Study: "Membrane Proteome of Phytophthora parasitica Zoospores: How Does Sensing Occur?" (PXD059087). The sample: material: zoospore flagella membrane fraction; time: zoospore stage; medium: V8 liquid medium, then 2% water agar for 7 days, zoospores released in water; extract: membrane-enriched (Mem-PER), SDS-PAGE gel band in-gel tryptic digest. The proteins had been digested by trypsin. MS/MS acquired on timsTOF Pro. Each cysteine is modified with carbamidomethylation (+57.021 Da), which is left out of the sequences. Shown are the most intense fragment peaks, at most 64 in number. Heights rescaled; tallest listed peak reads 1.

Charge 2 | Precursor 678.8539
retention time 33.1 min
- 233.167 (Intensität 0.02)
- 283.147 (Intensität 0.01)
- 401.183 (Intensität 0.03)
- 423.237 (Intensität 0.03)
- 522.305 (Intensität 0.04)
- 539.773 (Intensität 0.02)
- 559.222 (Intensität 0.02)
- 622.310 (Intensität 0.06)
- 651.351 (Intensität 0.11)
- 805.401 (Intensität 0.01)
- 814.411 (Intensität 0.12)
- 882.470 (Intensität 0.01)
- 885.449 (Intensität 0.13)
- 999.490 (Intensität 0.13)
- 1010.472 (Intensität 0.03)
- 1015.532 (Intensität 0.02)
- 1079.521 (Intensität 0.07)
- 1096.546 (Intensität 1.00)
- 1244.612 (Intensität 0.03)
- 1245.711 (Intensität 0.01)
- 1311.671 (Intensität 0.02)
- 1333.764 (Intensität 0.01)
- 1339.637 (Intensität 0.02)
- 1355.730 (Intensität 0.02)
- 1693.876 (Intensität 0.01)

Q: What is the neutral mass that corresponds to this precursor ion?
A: Neutral mass: 1355.693 Da; formula: (m/z − 1.00728) × 2.

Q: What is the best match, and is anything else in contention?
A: LFPNAYEVFTR (99%)

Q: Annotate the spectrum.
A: 233.167 a2, 423.237 y3, 522.305 y4, 539.773 y9-H2O++, 622.310 y10++, 651.351 y5, 814.411 y6, 885.449 y7, 999.490 y8, 1079.521 y9-NH3, 1096.546 y9

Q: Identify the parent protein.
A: Nicastrin (L914_01409, W2P303), residues 582 to 592 (not unique: other genes encoding it, 3).

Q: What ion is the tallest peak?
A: mz=1096.546; ion=y9; description=the last 9 residues (PNAYEVFTR), charge 1+

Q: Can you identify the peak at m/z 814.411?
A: What appears at m/z 814.411 is y6, namely the last 6 residues (YEVFTR), charge 1+.

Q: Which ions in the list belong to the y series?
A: y3, y4, y5, y6, y7, y8, y9 and y10.